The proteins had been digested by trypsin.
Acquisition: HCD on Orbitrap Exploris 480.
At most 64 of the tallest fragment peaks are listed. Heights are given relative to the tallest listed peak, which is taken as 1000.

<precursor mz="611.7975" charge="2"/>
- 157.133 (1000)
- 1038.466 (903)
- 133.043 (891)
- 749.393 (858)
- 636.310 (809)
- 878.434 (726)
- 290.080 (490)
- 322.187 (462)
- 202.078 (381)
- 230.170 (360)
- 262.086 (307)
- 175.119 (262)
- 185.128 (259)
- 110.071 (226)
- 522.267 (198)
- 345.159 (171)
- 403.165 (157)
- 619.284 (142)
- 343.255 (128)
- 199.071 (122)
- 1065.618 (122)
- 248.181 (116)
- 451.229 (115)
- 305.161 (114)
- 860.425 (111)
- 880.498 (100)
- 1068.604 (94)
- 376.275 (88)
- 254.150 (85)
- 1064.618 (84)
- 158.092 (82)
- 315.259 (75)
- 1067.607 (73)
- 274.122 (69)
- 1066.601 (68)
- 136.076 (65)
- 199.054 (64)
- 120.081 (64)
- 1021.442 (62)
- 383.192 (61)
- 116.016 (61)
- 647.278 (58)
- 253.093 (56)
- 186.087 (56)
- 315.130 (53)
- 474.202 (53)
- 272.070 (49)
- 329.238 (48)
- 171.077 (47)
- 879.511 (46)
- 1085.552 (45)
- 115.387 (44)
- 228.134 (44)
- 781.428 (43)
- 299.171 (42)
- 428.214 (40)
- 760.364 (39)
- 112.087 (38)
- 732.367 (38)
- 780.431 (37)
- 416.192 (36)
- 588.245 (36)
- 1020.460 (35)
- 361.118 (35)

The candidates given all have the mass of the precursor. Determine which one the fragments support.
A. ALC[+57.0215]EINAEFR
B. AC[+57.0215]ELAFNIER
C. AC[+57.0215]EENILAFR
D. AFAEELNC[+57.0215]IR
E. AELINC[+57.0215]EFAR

It is A, ALC[+57.0215]EINAEFR. b and y ion matches: 11 for A, 4 for B, 3 for C, 1 for D and 2 for E.

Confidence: 99%
Peak annotations: y1 = 175.12, y2 = 322.19, y3 = 451.23, y4 = 522.27, y5 = 636.31, y6 = 749.39, y7 = 878.43, y8 = 1038.47, b2 = 185.13, b3 = 345.16, b4 = 474.20, y1-NH3 = 158.09, y2-NH3 = 305.16, y5-NH3 = 619.28, y6-NH3 = 732.37, y7-H2O = 860.43, y8-H2O = 1020.46, y8-NH3 = 1021.44, a2 = 157.13, int. NA = 186.09, int. IN = 228.13, int. C[+57.0215]E-CO = 262.09, int. C[+57.0215]E-H2O = 272.07, int. LC[+57.0215] = 274.12, int. C[+57.0215]E = 290.08, int. INA = 299.17, int. NAE = 315.13, int. LC[+57.0215]E = 403.17, int. EINA = 428.21, immonium R-NH3 = 112.09, immonium F = 120.08, immonium C(cam) = 133.04